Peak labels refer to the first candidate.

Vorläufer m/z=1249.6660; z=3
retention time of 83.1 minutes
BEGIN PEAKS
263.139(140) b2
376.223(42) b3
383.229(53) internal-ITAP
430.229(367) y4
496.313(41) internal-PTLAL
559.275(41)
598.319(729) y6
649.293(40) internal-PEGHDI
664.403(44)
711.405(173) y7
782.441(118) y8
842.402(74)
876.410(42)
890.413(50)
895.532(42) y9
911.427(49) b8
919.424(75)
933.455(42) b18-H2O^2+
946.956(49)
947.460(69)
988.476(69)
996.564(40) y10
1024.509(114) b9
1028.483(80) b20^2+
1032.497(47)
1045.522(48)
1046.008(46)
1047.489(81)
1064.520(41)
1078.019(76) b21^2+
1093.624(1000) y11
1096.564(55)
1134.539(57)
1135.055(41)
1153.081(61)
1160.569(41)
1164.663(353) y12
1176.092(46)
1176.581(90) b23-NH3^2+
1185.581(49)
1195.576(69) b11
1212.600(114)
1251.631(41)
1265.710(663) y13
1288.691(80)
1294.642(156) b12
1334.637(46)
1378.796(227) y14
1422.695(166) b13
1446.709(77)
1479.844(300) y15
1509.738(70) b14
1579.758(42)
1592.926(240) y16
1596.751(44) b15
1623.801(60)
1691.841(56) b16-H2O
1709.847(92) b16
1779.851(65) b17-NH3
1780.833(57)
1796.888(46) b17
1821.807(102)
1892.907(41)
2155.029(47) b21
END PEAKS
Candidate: YVLPEGHDIGNVQSSLSSDGVLTITAPTLALPAPGEK (90%)
Mods: none | Molecular formula: C166H268N42O56 | Monoisotopic mass: 3745.9414 Da | Mass error: +9.3 ppm | Matched intensity: 77% | Bonds covered: 24 of 36 | Protein's organism: Nasonia vitripennis

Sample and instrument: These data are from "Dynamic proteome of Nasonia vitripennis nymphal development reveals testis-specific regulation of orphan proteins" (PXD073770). In terms of species, the sample is from Nasonia vitripennis. Digestion enzyme: trypsin. Measurements were performed with Q Exactive HF as the instrument.